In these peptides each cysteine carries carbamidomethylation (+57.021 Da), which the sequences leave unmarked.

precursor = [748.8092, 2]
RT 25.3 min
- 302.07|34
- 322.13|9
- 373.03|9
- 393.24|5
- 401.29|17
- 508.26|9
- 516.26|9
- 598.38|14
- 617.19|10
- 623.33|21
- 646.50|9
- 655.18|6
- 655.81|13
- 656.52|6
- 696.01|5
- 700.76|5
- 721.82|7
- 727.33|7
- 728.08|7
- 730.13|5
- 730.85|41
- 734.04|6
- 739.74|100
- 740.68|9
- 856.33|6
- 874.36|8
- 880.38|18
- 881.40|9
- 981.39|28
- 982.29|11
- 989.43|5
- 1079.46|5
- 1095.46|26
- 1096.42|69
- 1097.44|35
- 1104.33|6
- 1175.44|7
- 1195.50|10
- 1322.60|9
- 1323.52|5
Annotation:
* 322.13 = y2
* 393.24 = y3
* 508.26 = y4
* 623.33 = y5
* 880.38 = y7
* 981.39 = y8
* 1096.42 = y9
* 1195.50 = y10
* 598.38 = y10^2+
* 655.81 = y11^2+
* 302.07 = b3
* 401.29 = b4
* 516.26 = b5
* 617.19 = b6
* 874.36 = b8
* 989.43 = b9
* 1104.33 = b10
* 1175.44 = b11
* 1322.60 = b12
* 1079.46 = y9-NH3
* 727.33 = b7-H2O
* 856.33 = b8-H2O
* 739.74 = p-H2O^2+
* 881.40 = y7 iso1
* 982.29 = y8 iso1
* 1097.44 = y9 iso1
* 1323.52 = b12 iso1
Best match: DADVN[Deamidated]TQEDDAFR
P(correct): 99%
Alternative assignments: none close
Modified residues: deamidation on N5
Molecular formula: C60H89N17O28
Precursor error: -1.6 ppm
Intensity explained: 77%
Bond coverage: 10 of 12
Protein match: Uncharacterized protein (B2M23_15380, A0AAC9W3M5)
Organism: Eubacterium limosum
Measured neutral mass: 1495.604 Da

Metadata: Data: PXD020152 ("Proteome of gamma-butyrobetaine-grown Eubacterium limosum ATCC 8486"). Organism(s): Eubacterium limosum. The sample: strain: ATCC 8486; genome: CP019962.1; material: cells; treatment: gamma-butyrobetaine as growth substrate; dose: 50 mM; medium: defined anaerobic low salt medium. Digestion of the proteins employed trypsin. Mass spectrometer: Orbitrap Fusion. MS2 resolution: low (0.5 m/z tolerance).